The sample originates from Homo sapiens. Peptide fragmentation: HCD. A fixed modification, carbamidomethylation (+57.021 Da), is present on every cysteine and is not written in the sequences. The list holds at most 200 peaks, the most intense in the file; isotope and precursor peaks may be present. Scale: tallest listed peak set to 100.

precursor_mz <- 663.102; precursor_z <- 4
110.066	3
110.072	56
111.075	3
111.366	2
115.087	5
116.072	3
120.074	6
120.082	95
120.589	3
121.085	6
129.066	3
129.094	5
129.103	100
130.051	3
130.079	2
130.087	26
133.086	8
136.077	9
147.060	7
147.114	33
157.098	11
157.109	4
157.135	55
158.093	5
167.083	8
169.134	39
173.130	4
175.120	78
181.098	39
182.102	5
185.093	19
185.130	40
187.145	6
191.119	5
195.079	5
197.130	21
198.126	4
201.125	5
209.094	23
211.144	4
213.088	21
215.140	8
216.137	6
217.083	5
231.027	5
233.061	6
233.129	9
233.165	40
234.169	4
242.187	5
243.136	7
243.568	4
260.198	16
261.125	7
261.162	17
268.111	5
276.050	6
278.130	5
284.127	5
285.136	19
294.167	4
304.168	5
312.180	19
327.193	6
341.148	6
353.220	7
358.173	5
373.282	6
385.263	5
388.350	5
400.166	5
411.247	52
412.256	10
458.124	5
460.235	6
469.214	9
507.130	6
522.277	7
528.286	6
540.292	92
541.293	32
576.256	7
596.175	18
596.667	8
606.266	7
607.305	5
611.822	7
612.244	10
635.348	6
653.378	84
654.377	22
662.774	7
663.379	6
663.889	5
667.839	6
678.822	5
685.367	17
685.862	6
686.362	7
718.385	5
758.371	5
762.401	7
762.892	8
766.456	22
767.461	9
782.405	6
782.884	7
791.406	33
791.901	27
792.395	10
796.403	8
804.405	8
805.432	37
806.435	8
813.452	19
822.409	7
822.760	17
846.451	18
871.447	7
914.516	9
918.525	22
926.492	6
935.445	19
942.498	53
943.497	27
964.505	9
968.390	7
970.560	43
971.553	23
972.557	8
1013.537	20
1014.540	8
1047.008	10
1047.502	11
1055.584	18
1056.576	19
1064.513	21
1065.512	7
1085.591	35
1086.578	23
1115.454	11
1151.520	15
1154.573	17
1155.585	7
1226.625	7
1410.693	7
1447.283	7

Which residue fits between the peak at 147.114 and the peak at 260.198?
The separation is 113.084, consistent with leucine or isoleucine (L/I) at residue mass 113.084.

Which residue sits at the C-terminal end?
K, that is, lysine.

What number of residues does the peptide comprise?
23 residues in total.

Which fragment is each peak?
mz,ion
147.114,y1 +K
260.198,y2 +I
373.282,y3 +L
187.145,y3 2+
805.432,y7
918.525,y8 +L
762.401,y13 2+
822.409,y21 3+
185.130,b2 +LA
813.452,b7
942.498,b8 +E
1055.584,b9 +L
528.286,b9 2+
129.103,y1-H2O
130.087,y1-NH3
242.187,y2-H2O
157.135,a2
284.127,int. APD
341.148,int. PDQ
606.266,int. PDQQH
110.072,immonium H
111.075,immonium H iso1
806.435,y7 iso1
943.497,b8 iso1

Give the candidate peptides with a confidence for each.
1. LAETIREELAPDQQHLSTEDLIK: 0.99

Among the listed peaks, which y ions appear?
y1, y2, y3, y7, y8, y13 and y21.